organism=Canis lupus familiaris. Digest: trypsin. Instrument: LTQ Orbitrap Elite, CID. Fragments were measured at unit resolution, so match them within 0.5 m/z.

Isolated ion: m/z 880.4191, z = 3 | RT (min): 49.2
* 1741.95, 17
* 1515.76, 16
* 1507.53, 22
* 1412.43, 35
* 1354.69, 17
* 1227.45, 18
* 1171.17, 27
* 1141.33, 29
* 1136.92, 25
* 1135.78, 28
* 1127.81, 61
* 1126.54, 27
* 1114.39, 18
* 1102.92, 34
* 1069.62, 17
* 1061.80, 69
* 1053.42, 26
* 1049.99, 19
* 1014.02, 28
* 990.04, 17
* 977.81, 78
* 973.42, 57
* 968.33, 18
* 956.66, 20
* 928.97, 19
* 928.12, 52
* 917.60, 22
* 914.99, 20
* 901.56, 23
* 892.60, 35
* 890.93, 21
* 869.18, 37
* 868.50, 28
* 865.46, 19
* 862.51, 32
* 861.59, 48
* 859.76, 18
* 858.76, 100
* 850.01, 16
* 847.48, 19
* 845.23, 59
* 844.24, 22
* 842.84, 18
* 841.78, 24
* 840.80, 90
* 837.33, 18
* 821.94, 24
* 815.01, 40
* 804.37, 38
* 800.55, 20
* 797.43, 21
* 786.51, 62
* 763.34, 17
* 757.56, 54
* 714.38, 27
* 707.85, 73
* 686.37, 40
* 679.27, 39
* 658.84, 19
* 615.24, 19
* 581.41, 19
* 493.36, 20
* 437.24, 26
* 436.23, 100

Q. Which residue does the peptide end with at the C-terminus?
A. Arginine (R).

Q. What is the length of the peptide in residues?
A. The peptide has 24 residues.

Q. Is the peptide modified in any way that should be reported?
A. Modified: yes (carbamidomethylation on C10 and trioxidation on C19).

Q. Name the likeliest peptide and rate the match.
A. LLEGEEQRLC(cam)EGVGAVNVC(triox)VSSSR - 90%

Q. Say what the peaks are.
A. 436.23: y4, 437.24: y4 isotope, 615.24: b10++, 679.27: b11++, 686.37: y6, 707.85: b12++, 757.56: b13++, 786.51: y15++, 928.12: b17++, 977.81: b18++, 1053.42: b19++, 1069.62: y10, 1102.92: b20++, 1114.39: y20++, 1126.54: y11

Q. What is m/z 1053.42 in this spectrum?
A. The signal at m/z 1053.42 corresponds to b19++, namely the first 19 residues (LLEGEEQRLCEGVGAVNVC), charge 2+.

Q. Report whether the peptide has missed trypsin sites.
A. 1 skipped, after R8.

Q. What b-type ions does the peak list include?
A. b10, b11, b12, b13, b17, b18, b19 and b20.